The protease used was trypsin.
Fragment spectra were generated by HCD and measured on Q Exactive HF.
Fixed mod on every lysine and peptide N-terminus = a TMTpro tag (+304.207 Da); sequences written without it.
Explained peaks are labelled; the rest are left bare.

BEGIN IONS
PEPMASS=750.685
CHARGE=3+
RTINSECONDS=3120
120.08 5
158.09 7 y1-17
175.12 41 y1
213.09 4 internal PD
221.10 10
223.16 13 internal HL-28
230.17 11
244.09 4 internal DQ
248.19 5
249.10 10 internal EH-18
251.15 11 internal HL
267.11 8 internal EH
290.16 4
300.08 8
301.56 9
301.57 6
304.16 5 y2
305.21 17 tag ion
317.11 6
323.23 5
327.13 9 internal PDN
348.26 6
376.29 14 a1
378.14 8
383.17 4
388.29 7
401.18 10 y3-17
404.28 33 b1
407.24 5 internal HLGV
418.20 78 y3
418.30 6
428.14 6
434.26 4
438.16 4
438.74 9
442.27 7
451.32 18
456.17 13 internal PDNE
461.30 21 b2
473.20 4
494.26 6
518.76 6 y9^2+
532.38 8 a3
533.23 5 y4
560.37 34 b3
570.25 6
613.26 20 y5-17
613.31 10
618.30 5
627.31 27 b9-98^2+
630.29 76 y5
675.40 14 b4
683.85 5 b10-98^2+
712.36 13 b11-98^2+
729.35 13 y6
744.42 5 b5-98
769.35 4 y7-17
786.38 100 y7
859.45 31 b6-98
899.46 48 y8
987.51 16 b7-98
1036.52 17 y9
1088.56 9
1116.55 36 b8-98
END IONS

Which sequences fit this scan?
VGVDS[+79.9663]DQEHLGVPDNER (99%)

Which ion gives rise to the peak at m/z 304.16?
Ion y2 is the peak at m/z 304.16: the last 2 residues (ER), charge 1+.

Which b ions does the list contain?
b1, b2, b3 and b4.

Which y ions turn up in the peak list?
y1, y2, y3, y4, y5, y6, y7, y8 and y9.

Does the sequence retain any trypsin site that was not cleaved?
Zero missed sites.